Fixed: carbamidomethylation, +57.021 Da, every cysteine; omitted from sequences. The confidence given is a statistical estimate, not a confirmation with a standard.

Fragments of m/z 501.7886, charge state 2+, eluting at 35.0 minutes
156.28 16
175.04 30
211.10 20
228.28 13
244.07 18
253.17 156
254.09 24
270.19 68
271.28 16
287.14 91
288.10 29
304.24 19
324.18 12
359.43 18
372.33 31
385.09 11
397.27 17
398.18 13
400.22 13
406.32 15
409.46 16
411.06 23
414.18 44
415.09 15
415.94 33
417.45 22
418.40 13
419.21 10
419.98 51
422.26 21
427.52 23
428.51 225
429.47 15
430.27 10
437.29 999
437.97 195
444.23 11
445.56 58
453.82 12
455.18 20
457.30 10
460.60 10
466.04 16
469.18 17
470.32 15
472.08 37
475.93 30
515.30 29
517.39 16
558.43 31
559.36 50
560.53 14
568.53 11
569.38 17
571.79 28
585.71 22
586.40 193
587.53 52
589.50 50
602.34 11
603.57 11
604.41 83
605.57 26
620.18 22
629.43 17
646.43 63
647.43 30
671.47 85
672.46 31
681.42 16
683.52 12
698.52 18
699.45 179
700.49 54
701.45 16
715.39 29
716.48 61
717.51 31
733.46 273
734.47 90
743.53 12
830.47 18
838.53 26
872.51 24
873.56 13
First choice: LRSSAAIRE
Probability correct: 99%
Modifications: none; Molecular formula: C41H75N15O14; Calculated monoisotopic mass: 1001.5618 Da; Share of listed intensity explained: 43%; Protein: Inosine-5'-monophosphate dehydrogenase (gua1, O14344); Location: 502-510; Species: Schizosaccharomyces pombe; Neutral mass: 1001.563 Da; Residues whose order the peaks leave open: L1-R2
Fragment assignments: 559.36: y5, 646.43: y6, 733.46: y7, 270.19: b2, 515.30: b5, 586.40: b6, 699.45: b7, 428.51: b8++, 287.14: y2-NH3, 715.39: y7-H2O, 716.48: y7-NH3, 872.51: y8-NH3, 253.17: b2-NH3, 838.53: b8-NH3, 558.43: a6, 671.47: a7, 560.53: y5 M+1, 587.53: b6 M+1, 647.43: y6 M+1, 700.49: b7 M+1, 717.51: y7-NH3 M+1, 734.47: y7 M+1, 873.56: y8-NH3 M+1

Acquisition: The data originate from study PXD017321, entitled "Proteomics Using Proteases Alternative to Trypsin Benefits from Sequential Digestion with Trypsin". Derived from Schizosaccharomyces pombe OY26. Sample details: strain: oy26; material: whole cell lysate; extract: in-gel digest with GluC. The protease used was Glu-C. Acquisition: CID on LTQ Orbitrap Elite. Expect fragment mass errors of up to 0.5 m/z.